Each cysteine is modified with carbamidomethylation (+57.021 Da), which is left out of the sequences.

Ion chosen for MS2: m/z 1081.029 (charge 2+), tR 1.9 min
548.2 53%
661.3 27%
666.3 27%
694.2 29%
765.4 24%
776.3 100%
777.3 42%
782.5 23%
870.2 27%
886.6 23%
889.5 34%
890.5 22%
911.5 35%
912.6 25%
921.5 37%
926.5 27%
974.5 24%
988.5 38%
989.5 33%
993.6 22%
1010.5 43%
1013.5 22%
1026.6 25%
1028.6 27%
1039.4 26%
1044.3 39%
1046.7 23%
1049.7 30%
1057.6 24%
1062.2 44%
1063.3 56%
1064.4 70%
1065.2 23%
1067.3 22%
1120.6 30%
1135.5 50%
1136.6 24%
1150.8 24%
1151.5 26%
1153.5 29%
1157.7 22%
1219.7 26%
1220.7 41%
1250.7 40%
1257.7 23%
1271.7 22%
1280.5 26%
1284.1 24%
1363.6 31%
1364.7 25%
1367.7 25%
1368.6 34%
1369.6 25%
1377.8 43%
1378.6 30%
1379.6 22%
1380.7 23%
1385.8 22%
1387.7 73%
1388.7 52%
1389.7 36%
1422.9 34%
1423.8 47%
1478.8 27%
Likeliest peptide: VVNVGDVVEVM[+31.9898]VLDIDEER [strong, 90%]
Formula: C91H153N23O35S
Monoisotopic mass: 2160.0620 Da
Measured neutral mass: 2160.043 Da
Matched peaks: y4 548.2, y5 661.3, y6 776.3, y7 889.5, y8 988.5, y9 1151.5, y10 1250.7, y11 1379.6, y12 1478.8, b8 782.5, b9 911.5, b10 1010.5, b13 1385.8, b7-NH3 666.3, b8-NH3 765.4, b10-NH3 993.6, b13-H2O 1367.7, y6 isotope 777.3, y7 isotope 890.5, b9 isotope 912.6, y11 isotope 1380.7

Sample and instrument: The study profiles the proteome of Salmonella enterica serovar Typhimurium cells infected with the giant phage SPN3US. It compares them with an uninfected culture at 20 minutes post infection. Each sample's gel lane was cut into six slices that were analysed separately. Digestion of the proteins employed trypsin. Acquired on LTQ Orbitrap Velos. Expect fragment mass errors of up to 0.5 m/z.